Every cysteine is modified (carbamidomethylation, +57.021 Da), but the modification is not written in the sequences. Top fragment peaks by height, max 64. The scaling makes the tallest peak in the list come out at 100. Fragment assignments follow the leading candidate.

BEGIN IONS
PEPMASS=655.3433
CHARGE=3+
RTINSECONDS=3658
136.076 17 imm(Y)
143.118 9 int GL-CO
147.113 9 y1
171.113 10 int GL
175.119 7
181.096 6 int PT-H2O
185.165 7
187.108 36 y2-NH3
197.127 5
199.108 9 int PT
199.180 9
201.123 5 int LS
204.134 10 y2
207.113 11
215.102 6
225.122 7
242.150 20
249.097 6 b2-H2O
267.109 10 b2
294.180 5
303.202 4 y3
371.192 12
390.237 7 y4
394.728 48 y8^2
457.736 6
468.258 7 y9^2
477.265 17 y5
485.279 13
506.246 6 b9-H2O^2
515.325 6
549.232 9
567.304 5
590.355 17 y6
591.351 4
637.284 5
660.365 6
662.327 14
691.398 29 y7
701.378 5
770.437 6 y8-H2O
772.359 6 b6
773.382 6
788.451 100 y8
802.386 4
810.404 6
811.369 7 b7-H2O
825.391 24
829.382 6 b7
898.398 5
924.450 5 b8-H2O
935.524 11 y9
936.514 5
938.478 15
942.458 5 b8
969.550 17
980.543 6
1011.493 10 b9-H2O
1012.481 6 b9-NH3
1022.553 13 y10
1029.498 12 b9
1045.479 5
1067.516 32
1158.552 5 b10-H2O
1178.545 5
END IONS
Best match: EHDKYVGLSFPTISSVGK
Estimated confidence: 99%
Mods: none | Elemental formula: C89H138N22O28 | Matched intensity: 61% | Cleavages seen: 13 of 17 | Source protein: Xaa-Pro aminopeptidase ApepP (100115136, A0A7M7G1Z4) | Protein positions: 367-384 | Organism: Nasonia vitripennis

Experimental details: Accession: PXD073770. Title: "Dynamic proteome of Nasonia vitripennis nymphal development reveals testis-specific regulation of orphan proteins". Source organism: Nasonia vitripennis. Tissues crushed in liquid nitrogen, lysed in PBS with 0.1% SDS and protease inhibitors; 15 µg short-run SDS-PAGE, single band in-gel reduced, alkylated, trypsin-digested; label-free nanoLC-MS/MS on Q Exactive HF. Proteins were digested with trypsin. These spectra were measured on Q Exactive HF.